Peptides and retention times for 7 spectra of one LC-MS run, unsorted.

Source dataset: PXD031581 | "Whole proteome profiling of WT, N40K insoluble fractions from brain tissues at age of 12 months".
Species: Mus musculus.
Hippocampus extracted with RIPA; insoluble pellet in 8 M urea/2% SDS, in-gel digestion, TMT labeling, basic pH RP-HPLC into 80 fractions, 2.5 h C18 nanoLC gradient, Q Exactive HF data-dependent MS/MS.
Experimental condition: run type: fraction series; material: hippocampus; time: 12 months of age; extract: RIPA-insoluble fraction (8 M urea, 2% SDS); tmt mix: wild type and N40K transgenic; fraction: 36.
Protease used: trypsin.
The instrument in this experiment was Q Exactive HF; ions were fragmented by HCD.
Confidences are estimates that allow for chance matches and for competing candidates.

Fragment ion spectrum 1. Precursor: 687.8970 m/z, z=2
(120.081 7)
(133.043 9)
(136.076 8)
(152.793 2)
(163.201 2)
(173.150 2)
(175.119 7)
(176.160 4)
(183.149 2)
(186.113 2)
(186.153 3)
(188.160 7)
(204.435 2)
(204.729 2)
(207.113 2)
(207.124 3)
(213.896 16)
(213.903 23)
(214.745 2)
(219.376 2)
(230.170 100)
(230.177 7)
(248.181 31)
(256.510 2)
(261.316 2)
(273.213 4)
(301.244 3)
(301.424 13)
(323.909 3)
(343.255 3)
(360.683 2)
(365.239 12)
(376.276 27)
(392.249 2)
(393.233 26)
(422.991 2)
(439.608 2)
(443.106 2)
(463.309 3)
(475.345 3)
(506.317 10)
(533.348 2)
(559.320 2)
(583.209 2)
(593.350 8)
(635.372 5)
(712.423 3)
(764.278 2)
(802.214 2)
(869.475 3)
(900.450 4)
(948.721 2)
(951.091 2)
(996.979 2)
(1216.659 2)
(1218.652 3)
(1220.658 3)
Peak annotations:
376.276: y1
475.345: y2
635.372: y3
869.475: y5
393.233: b1
506.317: b2
593.350: b3
900.450: b5
365.239: a1
120.081: immonium F
133.043: immonium C(cam)
136.076: immonium Y
230.170: tag ion
Plausible peptides:
  [TMT6plex]-YISFC[Carbamidomethyl]VK[TMT6plex]: 99%
RT: 60.7 min

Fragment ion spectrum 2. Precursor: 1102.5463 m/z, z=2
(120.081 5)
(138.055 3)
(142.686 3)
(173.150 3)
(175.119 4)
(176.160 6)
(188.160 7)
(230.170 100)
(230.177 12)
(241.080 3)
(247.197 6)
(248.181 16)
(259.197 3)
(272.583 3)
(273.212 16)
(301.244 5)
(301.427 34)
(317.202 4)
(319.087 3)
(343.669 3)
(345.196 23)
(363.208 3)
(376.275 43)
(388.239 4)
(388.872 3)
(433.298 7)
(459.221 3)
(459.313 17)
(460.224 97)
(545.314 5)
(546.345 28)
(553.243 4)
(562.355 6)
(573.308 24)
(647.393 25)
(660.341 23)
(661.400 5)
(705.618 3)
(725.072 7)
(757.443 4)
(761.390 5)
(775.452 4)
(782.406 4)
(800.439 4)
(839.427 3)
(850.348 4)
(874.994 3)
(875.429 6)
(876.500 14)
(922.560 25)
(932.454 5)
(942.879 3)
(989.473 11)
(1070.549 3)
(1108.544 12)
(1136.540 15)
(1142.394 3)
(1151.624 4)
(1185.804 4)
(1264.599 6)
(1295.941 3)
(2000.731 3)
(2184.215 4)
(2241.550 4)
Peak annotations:
376.275: y1
345.196: b1
460.224: b2
573.308: b3
660.341: b4
761.390: b5
875.429: b6
932.454: b7
989.473: b8
1136.540: b9
1264.599: b10
459.313: y2-CH4SO
546.345: y3-CH4SO
647.393: y4-CH4SO
775.452: y5-CH4SO
876.500: y6-CH4SO
1151.624: y8-CH4SO
317.202: a1
545.314: a3
1108.544: a9
1070.549: precursor-CH4SO++
459.221: internal QTQT
120.081: immonium F
230.170: tag ion
Plausible peptides:
  [TMT6plex]-DDLSTNGGFQTQTSM[Oxidation]K[TMT6plex]: 99%
RT: 37.4 min

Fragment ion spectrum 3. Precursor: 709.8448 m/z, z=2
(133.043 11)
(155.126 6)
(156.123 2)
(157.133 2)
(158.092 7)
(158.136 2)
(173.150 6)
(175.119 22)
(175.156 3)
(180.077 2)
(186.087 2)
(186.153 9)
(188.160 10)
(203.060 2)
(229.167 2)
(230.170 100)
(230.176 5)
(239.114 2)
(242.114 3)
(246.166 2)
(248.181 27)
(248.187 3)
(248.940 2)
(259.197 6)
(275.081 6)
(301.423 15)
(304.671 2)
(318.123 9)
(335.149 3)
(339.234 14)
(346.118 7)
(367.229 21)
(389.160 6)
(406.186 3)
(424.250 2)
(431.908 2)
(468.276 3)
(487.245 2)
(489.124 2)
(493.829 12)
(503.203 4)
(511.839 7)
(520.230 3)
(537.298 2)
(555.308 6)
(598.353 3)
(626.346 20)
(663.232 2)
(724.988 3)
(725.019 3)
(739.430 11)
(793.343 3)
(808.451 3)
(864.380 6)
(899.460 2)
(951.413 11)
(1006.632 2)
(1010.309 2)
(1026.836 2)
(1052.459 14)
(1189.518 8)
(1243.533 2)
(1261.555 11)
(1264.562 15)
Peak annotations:
175.119: y1
335.149: y2
406.186: y3
520.230: y4
793.343: y6
864.380: y7
951.413: y8
1052.459: y9
367.229: b1
468.276: b2
555.308: b3
626.346: b4
739.430: b5
899.460: b6
158.092: y1-NH3
318.123: y2-NH3
389.160: y3-NH3
503.203: y4-NH3
663.232: y5-NH3
537.298: b3-H2O
339.234: a1
598.353: a4
346.118: internal C[Carbamidomethyl]NA
133.043: immonium C(cam)
230.170: tag ion
Plausible peptides:
  [TMT6plex]-HTSALC[Carbamidomethyl]NAC[Carbamidomethyl]R: 99%
RT: 17.5 min

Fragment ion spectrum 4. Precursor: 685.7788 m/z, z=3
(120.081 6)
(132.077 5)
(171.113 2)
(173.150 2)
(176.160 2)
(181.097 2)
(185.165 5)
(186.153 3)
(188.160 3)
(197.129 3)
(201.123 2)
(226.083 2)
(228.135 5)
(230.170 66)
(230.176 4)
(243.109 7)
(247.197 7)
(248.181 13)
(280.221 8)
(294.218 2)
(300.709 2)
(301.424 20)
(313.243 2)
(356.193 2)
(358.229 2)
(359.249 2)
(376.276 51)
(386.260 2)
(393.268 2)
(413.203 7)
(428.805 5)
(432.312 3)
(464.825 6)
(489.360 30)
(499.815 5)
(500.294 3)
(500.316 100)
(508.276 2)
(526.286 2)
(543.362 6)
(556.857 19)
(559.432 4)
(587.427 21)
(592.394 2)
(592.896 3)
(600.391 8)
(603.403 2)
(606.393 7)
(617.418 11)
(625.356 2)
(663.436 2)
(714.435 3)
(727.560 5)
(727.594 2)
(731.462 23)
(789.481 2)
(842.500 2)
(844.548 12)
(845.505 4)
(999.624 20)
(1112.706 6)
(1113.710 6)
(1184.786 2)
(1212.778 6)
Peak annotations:
376.276: y1
489.360: y2
617.418: y3
731.462: y4
844.548: y5
587.427: b1
294.218: b1++
393.268: b3++
999.624: b5
500.316: b5++
1112.706: b6
556.857: b6++
606.393: b7++
359.249: y1-NH3
600.391: y3-NH3
714.435: y4-NH3
559.432: a1
201.123: internal TV
228.135: internal IN
243.109: internal NQ
356.193: internal INQ
413.203: internal PTVD
526.286: internal PTVDL
625.356: internal PTVDLV
230.170: tag ion
1113.710: b6 isotope
Plausible peptides:
  [TMT6plex]-K[TMT6plex]PTVDLVINQLK[TMT6plex]: 99%
RT: 76.0 min

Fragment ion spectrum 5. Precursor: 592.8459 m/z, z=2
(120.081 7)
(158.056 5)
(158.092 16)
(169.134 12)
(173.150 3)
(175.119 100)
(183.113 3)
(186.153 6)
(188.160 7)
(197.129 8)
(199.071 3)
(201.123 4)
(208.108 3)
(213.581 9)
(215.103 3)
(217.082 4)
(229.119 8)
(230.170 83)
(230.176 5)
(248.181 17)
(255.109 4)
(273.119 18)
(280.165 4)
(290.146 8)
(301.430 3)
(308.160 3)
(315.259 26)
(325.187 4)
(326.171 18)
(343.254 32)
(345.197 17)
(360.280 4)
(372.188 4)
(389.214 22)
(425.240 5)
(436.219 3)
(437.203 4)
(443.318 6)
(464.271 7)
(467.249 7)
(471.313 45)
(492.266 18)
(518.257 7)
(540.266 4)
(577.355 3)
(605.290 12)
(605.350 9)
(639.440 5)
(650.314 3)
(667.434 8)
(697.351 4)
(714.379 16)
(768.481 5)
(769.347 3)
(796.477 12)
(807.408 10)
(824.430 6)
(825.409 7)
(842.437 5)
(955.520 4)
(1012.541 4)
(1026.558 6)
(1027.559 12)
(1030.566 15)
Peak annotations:
175.119: y1
290.146: y2
389.214: y3
518.257: y4
714.379: y6
842.437: y7
343.254: b1
471.313: b2
667.434: b4
796.477: b5
158.092: y1-NH3
273.119: y2-NH3
372.188: y3-NH3
697.351: y6-NH3
824.430: y7-H2O
825.409: y7-NH3
315.259: a1
443.318: a2
639.440: a4
768.481: a5
169.134: internal PV-CO
197.129: internal PV
201.123: internal VE-CO
215.103: internal VD
229.119: internal VE
308.160: internal PVE-H2O
325.187: internal QPV
326.171: internal PVE
425.240: internal PVEV
540.266: internal PVEVD
230.170: tag ion
Plausible peptides:
  [TMT6plex]-IQPVEVDR: 99%
RT: 34.4 min

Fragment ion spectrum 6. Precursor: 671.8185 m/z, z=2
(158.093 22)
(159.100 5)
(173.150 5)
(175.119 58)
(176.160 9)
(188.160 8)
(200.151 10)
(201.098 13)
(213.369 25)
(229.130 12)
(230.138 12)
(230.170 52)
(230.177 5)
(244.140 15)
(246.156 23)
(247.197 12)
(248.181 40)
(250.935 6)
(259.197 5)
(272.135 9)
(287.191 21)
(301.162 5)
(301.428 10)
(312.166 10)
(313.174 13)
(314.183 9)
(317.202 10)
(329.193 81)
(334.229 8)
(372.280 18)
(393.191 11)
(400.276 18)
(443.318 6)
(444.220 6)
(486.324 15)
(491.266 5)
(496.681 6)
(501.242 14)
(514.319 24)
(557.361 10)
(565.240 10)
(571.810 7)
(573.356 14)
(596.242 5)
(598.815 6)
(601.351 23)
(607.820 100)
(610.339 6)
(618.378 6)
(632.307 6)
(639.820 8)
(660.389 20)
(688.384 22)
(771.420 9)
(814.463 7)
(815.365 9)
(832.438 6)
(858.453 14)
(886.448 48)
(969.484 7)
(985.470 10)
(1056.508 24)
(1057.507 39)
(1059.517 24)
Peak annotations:
175.119: y1
246.156: y2
393.191: y3
287.191: b1
400.276: b2
514.319: b3
601.351: b4
688.384: b5
158.093: y1-NH3
229.130: y2-NH3
329.193: y3-CH4SO
444.220: y4-CH4SO
771.420: b6-CH4SO
886.448: b7-CH4SO
259.197: a1
372.280: a2
486.324: a3
573.356: a4
660.389: a5
639.820: precursor-CH4SO++
230.170: tag ion
Plausible peptides:
  [TMT6plex]-GLNSSM[Oxidation]DM[Oxidation]AR: 99%
RT: 18.7 min

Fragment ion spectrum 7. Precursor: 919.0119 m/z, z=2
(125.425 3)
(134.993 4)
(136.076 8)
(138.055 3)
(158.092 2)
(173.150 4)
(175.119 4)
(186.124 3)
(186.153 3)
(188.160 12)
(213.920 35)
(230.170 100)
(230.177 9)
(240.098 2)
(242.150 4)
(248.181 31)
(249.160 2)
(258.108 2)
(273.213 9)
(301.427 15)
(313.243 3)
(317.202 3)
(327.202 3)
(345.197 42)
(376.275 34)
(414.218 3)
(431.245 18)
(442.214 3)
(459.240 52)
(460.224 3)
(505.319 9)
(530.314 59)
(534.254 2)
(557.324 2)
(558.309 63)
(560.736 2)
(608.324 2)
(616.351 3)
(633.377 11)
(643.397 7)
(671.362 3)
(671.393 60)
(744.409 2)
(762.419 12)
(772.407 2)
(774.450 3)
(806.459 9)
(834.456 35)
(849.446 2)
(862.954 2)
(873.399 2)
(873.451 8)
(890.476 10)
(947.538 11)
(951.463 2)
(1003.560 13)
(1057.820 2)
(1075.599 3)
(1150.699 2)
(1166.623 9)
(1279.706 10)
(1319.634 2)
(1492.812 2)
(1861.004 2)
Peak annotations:
376.275: y1
505.319: y2
633.377: y3
762.419: y4
890.476: y5
1003.560: y6
1166.623: y7
1279.706: y8
1492.812: y10
345.197: b1
459.240: b2
558.309: b3
671.393: b4
834.456: b5
947.538: b6
1075.599: b7
616.351: y3-NH3
744.409: y4-H2O
873.451: y5-NH3
442.214: b2-NH3
317.202: a1
431.245: a2
530.314: a3
643.397: a4
806.459: a5
240.098: internal QE-H2O
242.150: internal LQ
258.108: internal QE
327.202: internal NVL
534.254: internal YLQE
136.076: immonium Y
230.170: tag ion
Plausible peptides:
  [TMT6plex]-DNVLYLQEQEK[TMT6plex]: 99%
RT: 47.9 min